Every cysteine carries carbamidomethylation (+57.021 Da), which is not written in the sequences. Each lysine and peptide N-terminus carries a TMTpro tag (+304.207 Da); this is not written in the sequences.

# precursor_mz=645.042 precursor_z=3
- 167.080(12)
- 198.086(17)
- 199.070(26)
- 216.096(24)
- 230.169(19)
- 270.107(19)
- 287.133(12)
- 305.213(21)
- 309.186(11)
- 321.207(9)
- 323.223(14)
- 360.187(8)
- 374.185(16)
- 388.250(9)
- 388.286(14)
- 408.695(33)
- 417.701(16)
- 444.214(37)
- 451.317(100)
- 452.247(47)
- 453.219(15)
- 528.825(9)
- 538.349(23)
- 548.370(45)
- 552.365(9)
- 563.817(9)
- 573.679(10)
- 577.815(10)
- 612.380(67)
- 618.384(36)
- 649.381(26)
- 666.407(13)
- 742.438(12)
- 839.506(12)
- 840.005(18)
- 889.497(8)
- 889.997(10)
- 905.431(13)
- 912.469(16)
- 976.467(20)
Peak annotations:
| m/z | ion |
|---|---|
| 451.317 | y(1) +K |
| 538.349 | y(2) +S |
| 666.407 | y(3) +Q |
| 577.815 | b(8)(2+) |
| 649.381 | y(3)-NH3 |
| 309.186 | b(3)-H3PO4(2+) |
| 528.825 | b(8)-H3PO4(2+) |
| 612.380 | prec-H3PO4(3+) |
| 305.213 | intact tag |
Shortlist:
1. SRS[Phospho]IVGGLLQSK [uncertain, 45%]
2. S[Phospho]RSIVGGLLQSK [outside chance, 20%]
Observed mass: 1932.104 Da

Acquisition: Sample conditions: fraction: 1. The peptides result from digestion with trypsin. Precursors were fragmented using HCD.